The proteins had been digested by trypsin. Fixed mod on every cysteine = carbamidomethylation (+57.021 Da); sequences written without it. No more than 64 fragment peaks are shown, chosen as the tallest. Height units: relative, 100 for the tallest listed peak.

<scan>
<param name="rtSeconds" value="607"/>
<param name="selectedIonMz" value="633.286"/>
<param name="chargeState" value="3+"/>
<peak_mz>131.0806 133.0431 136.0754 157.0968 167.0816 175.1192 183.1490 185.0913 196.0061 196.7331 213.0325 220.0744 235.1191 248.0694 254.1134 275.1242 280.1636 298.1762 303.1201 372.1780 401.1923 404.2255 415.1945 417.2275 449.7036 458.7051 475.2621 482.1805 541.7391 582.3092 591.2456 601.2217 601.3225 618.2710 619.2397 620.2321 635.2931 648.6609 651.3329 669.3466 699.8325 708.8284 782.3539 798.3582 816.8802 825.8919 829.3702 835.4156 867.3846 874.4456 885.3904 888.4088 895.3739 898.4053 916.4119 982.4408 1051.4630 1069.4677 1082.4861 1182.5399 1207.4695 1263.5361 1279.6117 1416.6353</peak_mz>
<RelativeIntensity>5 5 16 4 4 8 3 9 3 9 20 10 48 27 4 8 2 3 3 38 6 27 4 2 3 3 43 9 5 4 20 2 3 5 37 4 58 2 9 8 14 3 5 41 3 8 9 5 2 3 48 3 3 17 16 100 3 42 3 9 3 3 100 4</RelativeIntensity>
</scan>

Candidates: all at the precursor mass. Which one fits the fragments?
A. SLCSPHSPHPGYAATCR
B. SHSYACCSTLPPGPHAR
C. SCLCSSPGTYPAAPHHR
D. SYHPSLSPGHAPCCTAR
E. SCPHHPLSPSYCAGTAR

Option: E; peptide: SCPHHPLSPSYCAGTAR. How many b and y ions does each candidate match? 3 for A, 1 for B, 3 for C, 1 for D and 20 for E.

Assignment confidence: confident, 99%
Fragment assignments: immonium C(cam) at 133.0431 | immonium Y at 136.0754 | SP-28 internal at 157.0968 | SP-18 internal at 167.0816 | y1 at 175.1192 | SP internal at 185.0913 | a2 at 220.0744 | PH internal at 235.1191 | b2 at 248.0694 | HH internal at 275.1242 | PLS-18 internal at 280.1636 | PLS internal at 298.1762 | PHH internal at 372.1780 | y4 at 404.2255 | b7^2+ at 415.1945 | b8-18^2+ at 449.7036 | b8^2+ at 458.7051 | y5 at 475.2621 | b4 at 482.1805 | b10-18^2+ at 541.7391 | a5 at 591.2456 | b5-18 at 601.2217 | y6-17 at 618.2710 | b5 at 619.2397 | y6 at 635.2931 | PHHPLS internal at 669.3466 | y13-18^2+ at 699.8325 | y13^2+ at 708.8284 | y7 at 798.3582 | y15-18^2+ at 816.8802 | y15^2+ at 825.8919 | b7 at 829.3702 | y8-18 at 867.3846 | y8 at 885.3904 | a8 at 888.4088 | b8-18 at 898.4053 | b8 at 916.4119 | y9 at 982.4408 | y10-18 at 1051.4630 | y10 at 1069.4677 | b10-18 at 1082.4861 | y11 at 1182.5399 | b11 at 1263.5361 | y12 at 1279.6117